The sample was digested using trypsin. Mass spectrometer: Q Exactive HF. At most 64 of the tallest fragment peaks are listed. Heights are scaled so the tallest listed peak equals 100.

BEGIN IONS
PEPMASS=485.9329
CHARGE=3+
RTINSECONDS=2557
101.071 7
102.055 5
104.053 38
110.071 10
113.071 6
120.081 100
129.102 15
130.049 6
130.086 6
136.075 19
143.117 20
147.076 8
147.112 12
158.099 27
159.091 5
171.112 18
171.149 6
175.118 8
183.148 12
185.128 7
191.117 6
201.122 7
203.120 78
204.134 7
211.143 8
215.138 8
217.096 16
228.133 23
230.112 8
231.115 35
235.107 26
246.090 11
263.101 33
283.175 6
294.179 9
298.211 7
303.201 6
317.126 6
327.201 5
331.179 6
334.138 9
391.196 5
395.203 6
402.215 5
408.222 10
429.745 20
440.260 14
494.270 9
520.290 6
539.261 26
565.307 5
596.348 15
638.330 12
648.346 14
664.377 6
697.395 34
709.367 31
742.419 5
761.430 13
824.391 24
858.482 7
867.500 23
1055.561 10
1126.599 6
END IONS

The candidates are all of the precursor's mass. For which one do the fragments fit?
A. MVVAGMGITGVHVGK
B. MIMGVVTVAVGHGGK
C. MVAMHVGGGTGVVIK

Final answer: A, MVVAGMGITGVHVGK. Number of matched b and y ions: 10 for A, 2 for B and 2 for C.

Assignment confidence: confident
Fragment ions:
y1	147.112
y2	204.134
y3	303.201
y4	440.260
y6	596.348
y7	697.395
y9	867.500
y11	1055.561
y12	1126.599
b2	231.115
y1-H2O	129.102
y1-NH3	130.086
a2	203.120
int VAG	228.133
int GMG	246.090
int AGMG	317.126
int VVAG	327.201
int TGVH	395.203
immonium M	104.053
immonium H	110.071